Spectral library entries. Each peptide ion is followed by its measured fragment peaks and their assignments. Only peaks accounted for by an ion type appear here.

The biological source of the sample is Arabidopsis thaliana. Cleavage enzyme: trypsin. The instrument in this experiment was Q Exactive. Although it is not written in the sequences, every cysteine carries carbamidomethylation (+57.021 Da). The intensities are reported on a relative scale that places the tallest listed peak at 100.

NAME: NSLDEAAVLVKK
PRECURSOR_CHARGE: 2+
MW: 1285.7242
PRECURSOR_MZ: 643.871
#mz|intensity|annotation
387.149|12.66|int DEAA
487.359|14.76|y4
586.850|15.06|y11++
657.464|10.00|y6
728.497|31.74|y7
857.545|38.31|y8
972.572|100.00|y9
1085.647|27.25|y10
Reliability: firm

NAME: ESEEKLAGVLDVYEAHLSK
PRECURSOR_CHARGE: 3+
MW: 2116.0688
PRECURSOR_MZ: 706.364
#mz|intensity|annotation
424.220|13.01|y7++
473.757|10.57|y8++
484.291|11.89|y4
501.209|6.72|int YEAH
555.322|26.22|y5
586.299|13.79|b11++
587.805|7.04|y10++
603.267|4.73|b5
666.362|5.30|y6-H2O
684.370|37.92|y6
698.333|10.08|b6-H2O
769.386|7.41|b7-H2O
787.385|8.57|b7
808.395|4.97|b15-H2O++
826.406|30.03|b8-H2O
844.405|25.90|b8
847.433|100.00|y7
925.463|26.37|b9-H2O
943.474|43.80|b9
946.497|35.99|y8
1043.517|17.75|y9-H2O
1061.521|76.32|y9
1153.574|22.58|b11-H2O
1171.587|51.81|b11
1174.605|34.20|y10
Reliability: firm

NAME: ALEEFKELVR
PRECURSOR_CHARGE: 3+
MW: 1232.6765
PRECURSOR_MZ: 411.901
#mz|intensity|annotation
387.274|42.45|y3
396.243|46.74|y6++
451.758|52.58|y7-H2O++
525.286|67.93|y8++
581.824|40.64|y9++
644.410|86.96|y5
791.483|100.00|y6
920.522|43.64|y7
Reliability: firm

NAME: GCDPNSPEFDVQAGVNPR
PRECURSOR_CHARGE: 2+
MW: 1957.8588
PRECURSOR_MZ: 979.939
#mz|intensity|annotation
386.209|6.19|y3
489.201|2.65|int PEFD
542.301|4.70|y5
613.339|5.83|y6
631.214|5.31|b6
741.406|9.53|y7
804.890|2.03|y15-H2O++
813.901|8.32|y15++
840.469|10.41|y8
955.502|9.81|y9
1102.569|9.84|y10
1231.608|3.82|y11
1328.661|100.00|y12
1415.687|21.33|y13
1626.777|15.69|y15
Reliability: firm

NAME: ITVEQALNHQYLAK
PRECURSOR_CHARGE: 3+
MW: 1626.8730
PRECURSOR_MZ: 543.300
#mz|intensity|annotation
584.816|25.90|y10-NH3++
593.315|18.48|y10++
648.839|72.61|y11-H2O++
657.845|96.83|y11++
707.379|75.44|y12++
757.906|100.00|y13++
873.452|23.24|y7
986.546|56.93|y8
1057.575|22.89|y9
Reliability: firm